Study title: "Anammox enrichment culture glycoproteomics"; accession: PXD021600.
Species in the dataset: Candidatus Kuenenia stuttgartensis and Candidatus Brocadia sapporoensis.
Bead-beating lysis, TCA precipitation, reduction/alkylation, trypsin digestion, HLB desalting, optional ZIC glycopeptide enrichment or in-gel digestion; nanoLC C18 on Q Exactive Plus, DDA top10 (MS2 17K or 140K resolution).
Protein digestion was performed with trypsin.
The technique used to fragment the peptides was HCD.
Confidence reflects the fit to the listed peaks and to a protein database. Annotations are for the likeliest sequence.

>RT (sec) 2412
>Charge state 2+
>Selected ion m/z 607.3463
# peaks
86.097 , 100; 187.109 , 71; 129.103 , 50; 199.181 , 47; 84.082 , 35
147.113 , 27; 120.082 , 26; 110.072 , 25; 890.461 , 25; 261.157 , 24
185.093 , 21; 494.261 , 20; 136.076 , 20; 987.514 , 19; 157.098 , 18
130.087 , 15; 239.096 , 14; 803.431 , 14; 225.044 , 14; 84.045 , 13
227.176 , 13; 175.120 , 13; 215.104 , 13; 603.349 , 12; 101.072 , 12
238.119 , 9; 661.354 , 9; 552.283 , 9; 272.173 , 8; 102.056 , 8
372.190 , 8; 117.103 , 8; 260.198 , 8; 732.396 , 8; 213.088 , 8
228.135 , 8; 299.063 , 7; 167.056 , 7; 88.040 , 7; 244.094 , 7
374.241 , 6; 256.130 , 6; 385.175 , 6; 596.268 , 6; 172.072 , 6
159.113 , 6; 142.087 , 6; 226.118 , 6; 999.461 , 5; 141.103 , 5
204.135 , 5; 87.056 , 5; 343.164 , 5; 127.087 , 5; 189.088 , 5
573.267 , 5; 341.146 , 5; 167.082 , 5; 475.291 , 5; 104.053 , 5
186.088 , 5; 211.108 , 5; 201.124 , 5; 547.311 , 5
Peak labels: E-H2O immonium (84.045), K-NH3 immonium (84.082), L/I immonium (86.097), E immonium (102.056), y1-H2O (129.103), y1-NH3 (130.087), y1 (147.113), int(PS-CO) (157.098), int(PS-H2O) (167.082), int(PS) (185.093), y2-NH3 (187.109), a2 (199.181), y2 (204.135), b2 (227.176), int(IGG) (228.135), int(PSA-H2O) (238.119), int(PSA) (256.130), y3 (261.157), y4 (374.241), int(PSAE) (385.175), y5 (475.291), y11(2+) (494.261), y7 (603.349), y8 (732.396), y9 (803.431), y10 (890.461), y11 (987.514)
ID: IIPSAEGATIGGK
How sure: almost certain
Other contenders: nothing close
PTMs: none; Cleavages seen: 10 of 12; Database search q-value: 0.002; Cleavage: one end was not made by the enzyme